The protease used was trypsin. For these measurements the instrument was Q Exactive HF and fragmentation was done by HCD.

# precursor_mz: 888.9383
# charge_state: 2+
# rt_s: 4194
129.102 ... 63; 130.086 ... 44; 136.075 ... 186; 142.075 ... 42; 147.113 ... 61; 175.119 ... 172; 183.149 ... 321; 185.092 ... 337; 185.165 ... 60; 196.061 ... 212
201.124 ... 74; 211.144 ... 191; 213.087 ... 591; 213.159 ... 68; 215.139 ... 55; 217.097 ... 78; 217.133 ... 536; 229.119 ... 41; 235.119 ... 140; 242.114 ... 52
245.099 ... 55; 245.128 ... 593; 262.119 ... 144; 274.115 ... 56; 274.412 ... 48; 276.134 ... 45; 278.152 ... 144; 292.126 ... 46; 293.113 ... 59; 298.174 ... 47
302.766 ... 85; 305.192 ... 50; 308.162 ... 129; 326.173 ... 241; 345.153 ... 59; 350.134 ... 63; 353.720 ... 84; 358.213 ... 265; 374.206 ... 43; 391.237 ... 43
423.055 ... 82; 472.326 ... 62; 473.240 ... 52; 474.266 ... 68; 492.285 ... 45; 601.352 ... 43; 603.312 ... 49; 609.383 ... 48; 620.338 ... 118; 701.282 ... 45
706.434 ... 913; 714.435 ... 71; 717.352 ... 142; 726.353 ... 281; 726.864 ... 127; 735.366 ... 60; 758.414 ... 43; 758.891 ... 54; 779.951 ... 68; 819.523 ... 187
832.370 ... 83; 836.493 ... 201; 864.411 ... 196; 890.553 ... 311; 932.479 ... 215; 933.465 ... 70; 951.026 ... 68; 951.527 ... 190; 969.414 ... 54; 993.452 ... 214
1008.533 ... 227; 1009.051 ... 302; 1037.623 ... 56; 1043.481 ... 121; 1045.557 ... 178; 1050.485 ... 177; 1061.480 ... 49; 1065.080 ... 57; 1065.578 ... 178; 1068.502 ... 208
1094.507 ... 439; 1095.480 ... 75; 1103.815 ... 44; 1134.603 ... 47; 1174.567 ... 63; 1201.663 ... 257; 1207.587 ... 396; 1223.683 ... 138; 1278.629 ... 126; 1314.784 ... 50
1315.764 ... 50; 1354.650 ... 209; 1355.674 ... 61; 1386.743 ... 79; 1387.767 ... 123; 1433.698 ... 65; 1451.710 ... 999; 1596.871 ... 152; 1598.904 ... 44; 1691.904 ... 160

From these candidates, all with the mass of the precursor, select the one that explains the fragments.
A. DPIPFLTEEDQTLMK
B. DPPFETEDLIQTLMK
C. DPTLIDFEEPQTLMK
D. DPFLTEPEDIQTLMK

DPIPFLTEEDQTLMK, option A.

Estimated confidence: high, 99%
Peak assignments: 129.102 is y1-H2O+, 130.086 is y1-NH3+, 147.113 is y1+, 185.092 is a2+, 213.087 is b2+, 278.152 is y2+, 298.174 is a3+, 308.162 is b3-H2O+, 326.173 is b3+, 358.213 is internal-IPF, 374.206 is y3-NH3+, 391.237 is y3+, 474.266 is y4-H2O+, 492.285 is y4+, 603.312 is y5-NH3+, 620.338 is y5+, 717.352 is y6-H2O+, 726.353 is y12++, 735.366 is y6+, 864.411 is y7+, 993.452 is y8+, 1094.507 is y9+, 1207.587 is y10+, 1354.650 is y11+, 1433.698 is y12-H2O+, 1451.710 is y12+